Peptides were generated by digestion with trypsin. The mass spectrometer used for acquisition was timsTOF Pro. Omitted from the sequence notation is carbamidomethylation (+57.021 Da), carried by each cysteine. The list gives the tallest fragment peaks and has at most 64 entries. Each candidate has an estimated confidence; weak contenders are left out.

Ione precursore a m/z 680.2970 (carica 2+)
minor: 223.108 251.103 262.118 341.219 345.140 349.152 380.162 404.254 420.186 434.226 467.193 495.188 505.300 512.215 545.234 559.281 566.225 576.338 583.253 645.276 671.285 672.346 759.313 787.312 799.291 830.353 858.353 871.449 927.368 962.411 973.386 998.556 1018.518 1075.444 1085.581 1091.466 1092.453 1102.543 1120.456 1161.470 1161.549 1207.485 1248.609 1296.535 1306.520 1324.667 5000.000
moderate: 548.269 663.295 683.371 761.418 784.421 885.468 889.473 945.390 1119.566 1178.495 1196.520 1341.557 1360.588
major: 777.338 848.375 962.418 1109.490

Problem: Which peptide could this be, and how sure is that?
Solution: YSFNANDNSAEK (confidence 0.99)

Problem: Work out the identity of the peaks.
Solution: 223.108: a2, 251.103: b2, 262.118: internal-FN, 349.152: internal-SFN, 380.162: b3-H2O, 420.186: internal-SFNA, 434.226: y4, 495.188: b4-NH3, 512.215: b4, 548.269: y5, 566.225: b5-NH3, 583.253: b5, 663.295: y6, 671.285: parent-H2O²⁺, 777.338: y7, 848.375: y8, 945.390: y9-NH3, 962.418: y9, 1092.453: y10-NH3, 1109.490: y10, 1196.520: y11

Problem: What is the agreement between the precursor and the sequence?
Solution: Error in ppm: +4.1 (calculated m/z 680.2942).

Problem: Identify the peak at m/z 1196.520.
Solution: The ion y11 gives the peak at m/z 1196.520; it corresponds to the last 11 residues (SFNANDNSAEK), charge 1+.